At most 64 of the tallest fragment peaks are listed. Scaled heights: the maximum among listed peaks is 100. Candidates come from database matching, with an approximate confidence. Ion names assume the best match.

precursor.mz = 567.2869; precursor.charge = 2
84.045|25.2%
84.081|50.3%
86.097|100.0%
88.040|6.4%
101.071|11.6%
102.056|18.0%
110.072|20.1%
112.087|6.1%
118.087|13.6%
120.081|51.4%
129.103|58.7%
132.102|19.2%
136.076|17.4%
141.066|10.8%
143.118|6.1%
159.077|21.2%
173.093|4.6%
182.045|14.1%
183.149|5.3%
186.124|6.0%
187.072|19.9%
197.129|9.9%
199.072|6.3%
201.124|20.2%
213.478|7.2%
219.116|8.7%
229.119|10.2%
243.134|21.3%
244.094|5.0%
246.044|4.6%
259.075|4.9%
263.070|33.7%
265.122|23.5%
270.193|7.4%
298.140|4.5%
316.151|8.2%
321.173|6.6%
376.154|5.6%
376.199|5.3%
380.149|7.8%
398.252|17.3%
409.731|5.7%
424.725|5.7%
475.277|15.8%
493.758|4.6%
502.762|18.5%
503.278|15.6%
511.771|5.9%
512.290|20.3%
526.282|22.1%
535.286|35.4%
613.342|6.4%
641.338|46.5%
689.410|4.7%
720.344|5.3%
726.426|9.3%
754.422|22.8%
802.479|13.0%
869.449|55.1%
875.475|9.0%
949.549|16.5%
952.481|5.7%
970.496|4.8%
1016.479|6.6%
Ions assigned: 84.045 -> immonium E-H2O | 86.097 -> immonium L/I | 88.040 -> immonium D | 101.071 -> immonium Q | 102.056 -> immonium E | 112.087 -> immonium R-NH3 | 118.087 -> y_1 | 201.124 -> y_2-CH4SO | 265.122 -> y_2 | 270.193 -> b_2 | 316.151 -> y_3-CH4SO | 321.173 -> b_5(2+) | 376.154 -> internal LDM[Oxidation] | 380.149 -> y_3 | 398.252 -> b_3 | 512.290 -> b_4 | 535.286 -> parent-CH4SO(2+) | 613.342 -> a_5 | 641.338 -> b_5 | 726.426 -> a_6 | 754.422 -> b_6 | 869.449 -> b_7 | 952.481 -> b_8-CH4SO | 1016.479 -> b_8
Hits: {"RLQNELDM[Oxidation]V": "high, 99%"}
Chemical formula: C46H80N14O17S; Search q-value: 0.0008

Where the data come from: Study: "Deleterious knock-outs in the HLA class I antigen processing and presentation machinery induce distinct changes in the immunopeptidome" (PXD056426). This one is from Homo sapiens. Experimental condition: strain: HAP1; material: cultured cells; extract: HLA class I immunopeptides (W6/32 immunoprecipitation). Undigested sample; no protease applied. Peptides were fragmented with HCD and the spectra were recorded on Q Exactive HF.